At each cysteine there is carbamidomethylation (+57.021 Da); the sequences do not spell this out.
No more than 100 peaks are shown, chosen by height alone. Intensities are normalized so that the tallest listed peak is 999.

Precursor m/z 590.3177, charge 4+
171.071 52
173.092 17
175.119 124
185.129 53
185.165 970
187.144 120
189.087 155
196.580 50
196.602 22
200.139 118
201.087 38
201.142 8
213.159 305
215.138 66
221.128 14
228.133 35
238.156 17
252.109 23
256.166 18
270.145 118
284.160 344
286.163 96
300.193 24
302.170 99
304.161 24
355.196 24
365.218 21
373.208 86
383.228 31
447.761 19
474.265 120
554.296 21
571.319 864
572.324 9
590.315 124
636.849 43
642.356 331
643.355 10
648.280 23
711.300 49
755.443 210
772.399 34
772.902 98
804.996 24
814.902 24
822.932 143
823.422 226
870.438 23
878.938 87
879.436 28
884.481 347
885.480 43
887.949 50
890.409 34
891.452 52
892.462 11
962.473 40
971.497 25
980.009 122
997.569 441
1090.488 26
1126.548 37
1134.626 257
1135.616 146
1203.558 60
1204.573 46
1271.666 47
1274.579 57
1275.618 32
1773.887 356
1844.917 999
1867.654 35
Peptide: IVSTIAETSANHHLELAPGIER, probability 99%
Modifications: none | Molecular formula: C102H168N30O34 | Monoisotopic mass: 2357.2339 Da | Share of listed intensity explained: 80% | Cleavages seen: 17 of 21 | Organism: Sordaria macrospora | Cleavage: one end was not made by the enzyme | Residues the ladder does not order: I1-V2, T4-I5, S9-N11
What each peak is:
175.119: y1
304.161: y2
474.265: y4
571.319: y5
286.163: y5++
642.356: y6
755.443: y7
884.481: y8
997.569: y9
1134.626: y10
1271.666: y11
772.399: y14++
822.932: y15++
1773.887: y16
1844.917: y17
213.159: b2
300.193: b3
971.497: b19++
554.296: y5-NH3
878.938: y16-NH3++
383.228: b4-H2O
185.165: a2
590.315: precursor++++
173.092: int(AE-CO)
185.129: int(IA)
187.144: int(TI-CO)
189.087: int(ST)
201.087: int(AE)
215.138: int(TI)
252.109: int(NH)
284.160: int(STI-H2O)
302.170: int(STI)
373.208: int(STIA)
572.324: y5 isotope
643.355: y6 isotope
879.436: y16-NH3++ isotope
885.480: y8 isotope

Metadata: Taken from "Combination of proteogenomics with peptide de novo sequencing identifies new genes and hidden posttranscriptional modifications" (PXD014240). The sample comes from Sordaria macrospora. Sample conditions: strain: R19027 (wild type); genotype: wild type; genome: PRJNA391581; material: mycelium; time: 7 days; medium: BMM liquid medium; method: trypsin digestion, pH 8. Digestion: trypsin.